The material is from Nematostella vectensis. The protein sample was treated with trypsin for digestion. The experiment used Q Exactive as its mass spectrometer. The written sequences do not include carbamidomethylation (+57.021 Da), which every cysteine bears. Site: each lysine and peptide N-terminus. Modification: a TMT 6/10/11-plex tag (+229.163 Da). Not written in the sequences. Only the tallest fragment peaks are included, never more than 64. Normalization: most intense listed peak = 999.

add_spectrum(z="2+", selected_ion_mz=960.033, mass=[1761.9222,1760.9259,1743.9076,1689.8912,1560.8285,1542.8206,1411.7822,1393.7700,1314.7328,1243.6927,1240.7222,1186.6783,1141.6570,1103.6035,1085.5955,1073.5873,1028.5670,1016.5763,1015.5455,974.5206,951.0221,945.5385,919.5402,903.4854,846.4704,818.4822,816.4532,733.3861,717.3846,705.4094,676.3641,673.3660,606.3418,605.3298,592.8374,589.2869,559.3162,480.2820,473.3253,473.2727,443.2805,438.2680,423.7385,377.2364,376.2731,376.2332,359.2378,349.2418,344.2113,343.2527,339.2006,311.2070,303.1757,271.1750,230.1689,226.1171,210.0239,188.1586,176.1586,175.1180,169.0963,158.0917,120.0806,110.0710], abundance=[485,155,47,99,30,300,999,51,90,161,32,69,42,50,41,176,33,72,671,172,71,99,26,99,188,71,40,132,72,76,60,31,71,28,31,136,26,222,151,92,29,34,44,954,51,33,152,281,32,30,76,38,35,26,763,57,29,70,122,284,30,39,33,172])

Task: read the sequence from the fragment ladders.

For precursor m/z 960.033 and charge 2+: neutral mass 1918.051 Da.

Start at 19.018 (water plus a proton) and follow the y series from the C-terminus:
y1 175.1180: +156.1002 = R
y3 359.2378: +184.1198 = a gap that could be A + L/I
y5 559.3162: +200.0784 = a gap that could be A + E
y7 717.3846: +158.0684 = a gap that could be A + S, or G + T
y8 816.4532: +99.0686 = V
y9 903.4854: +87.0322 = S
y10 974.5206: +71.0352 = A
y11 1073.5873: +99.0667 = V
y12 1186.6783: +113.0910 = L/I
y13 1243.6927: +57.0144 = G
y14 1314.7328: +71.0401 = A
y15 1411.7822: +97.0494 = P
y16 1542.8206: +131.0384 = M
From: last y ion; to: whole peptide (MH+); difference: 376.24 = F with the terminal +229.16

The b series goes from the N-terminus, and its starting value is a proton (1.007):
b1 377.2364: +376.2291 = F with the terminal +229.16
b3 605.3298: +228.0934 = a gap that could be D + L/I, or E + V, or M + P, or N + N
b4 676.3641: +71.0343 = A
b5 733.3861: +57.0220 = G
b6 846.4704: +113.0843 = L/I
b7 945.5385: +99.0681 = V
b8 1016.5763: +71.0378 = A
b9 1103.6035: +87.0272 = S
b 1560.8285: +457.2250 = an unassigned stretch
Going from the last b ion to the whole peptide (MH+ minus water): 340.22 = an unassigned stretch

The steps fix FMPAGLVASV<gap 158.0684><gap 200.0784><gap 184.1198>R, where a mass stands for residues that they leave open. Read L as L or I.

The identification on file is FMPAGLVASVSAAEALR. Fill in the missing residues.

158.0684 = SA (calculated 158.069)
200.0784 = AE (calculated 200.080)
184.1198 = AL (calculated 184.121)
Calculated mass 1918.055 Da; observed 1918.051 Da.

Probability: 99%
Explained peaks:
120.0806 imm(F)
158.0917 y1-17
169.0963 internal-PA
175.1180 y1
226.1171 internal-PAG
230.1689 intact tag
271.1750 y2-17
339.2006 internal-PAGL
349.2418 a1
359.2378 y3
377.2364 b1
438.2680 internal-PAGLV
480.2820 a2
559.3162 y5
605.3298 b3
676.3641 b4
717.3846 y7
733.3861 b5
816.4532 y8
846.4704 b6
903.4854 y9
945.5385 b7
951.0221 parent-18^2+
974.5206 y10
1016.5763 b8
1073.5873 y11
1085.5955 b9-18
1103.6035 b9
1186.6783 y12
1243.6927 y13
1314.7328 y14
1393.7700 y15-18
1411.7822 y15
1542.8206 y16
1560.8285 b14